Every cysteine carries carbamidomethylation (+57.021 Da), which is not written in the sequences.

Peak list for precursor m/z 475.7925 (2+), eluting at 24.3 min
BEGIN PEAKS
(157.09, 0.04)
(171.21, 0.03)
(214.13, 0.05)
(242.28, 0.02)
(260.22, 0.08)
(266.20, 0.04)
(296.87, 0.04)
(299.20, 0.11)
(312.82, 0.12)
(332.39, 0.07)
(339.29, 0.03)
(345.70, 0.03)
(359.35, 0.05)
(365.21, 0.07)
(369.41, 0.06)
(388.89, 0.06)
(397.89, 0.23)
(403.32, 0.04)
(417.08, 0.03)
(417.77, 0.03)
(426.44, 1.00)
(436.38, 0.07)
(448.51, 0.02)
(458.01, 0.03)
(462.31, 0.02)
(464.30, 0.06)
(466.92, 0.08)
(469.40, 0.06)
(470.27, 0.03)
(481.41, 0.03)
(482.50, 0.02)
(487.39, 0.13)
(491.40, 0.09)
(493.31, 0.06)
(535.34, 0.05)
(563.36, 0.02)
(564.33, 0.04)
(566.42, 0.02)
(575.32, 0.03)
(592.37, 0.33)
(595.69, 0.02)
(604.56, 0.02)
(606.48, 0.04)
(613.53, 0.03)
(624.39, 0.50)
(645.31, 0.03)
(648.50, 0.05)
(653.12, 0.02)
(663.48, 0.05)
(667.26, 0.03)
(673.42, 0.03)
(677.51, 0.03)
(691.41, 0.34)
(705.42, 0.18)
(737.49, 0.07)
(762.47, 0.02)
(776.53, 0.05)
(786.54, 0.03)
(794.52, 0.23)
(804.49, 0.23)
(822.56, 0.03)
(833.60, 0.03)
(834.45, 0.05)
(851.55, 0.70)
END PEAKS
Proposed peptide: VGGIHQVLK
Match confidence: 0.99
Mods: none | Chemical formula: C43H75N13O11 | Theoretical neutral mass: 949.5709 Da | Explained intensity: 73% | Bond coverage: 8 of 8 | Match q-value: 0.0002 | Precursor neutral mass: 949.570 Da | Order not fixed by the main ion series: none
Identified fragments: b2 (157.09), b3 (214.13), y2 (260.22), a4 (299.20), y5 2+ (312.82), y3 (359.35), y7 2+ (397.89), y8 2+ (426.44), b5 (464.30), precursor-H2O 2+ (466.92), y4 (487.39), a6 (564.33), b6-NH3 (575.32), b6 (592.37), y5 (624.39), b7-H2O (673.42), b7 (691.41), y6 (737.49), b8-H2O (786.54), y7 (794.52), b8 (804.49), y8-NH3 (834.45), y8 (851.55)

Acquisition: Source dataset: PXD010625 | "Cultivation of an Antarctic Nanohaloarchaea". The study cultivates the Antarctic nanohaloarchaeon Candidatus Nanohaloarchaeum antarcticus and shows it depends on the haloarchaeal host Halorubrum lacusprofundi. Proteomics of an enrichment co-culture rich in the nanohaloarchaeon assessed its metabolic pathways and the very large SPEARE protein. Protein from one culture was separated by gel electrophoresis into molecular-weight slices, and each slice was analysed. Sample conditions: run type: fraction series; organism: Candidatus Nanohaloarchaeum antarcticus with Halorubrum lacusprofundi (enrichment co-culture); material: cells (whole cell protein extract); extract: SDS-PAGE gel slice, in-gel trypsin digest; fraction: gel slice 52-95 kDa. Proteolytic enzyme: trypsin. The instrument was Orbitrap Fusion Lumos. Fragment tolerance: 0.5 m/z.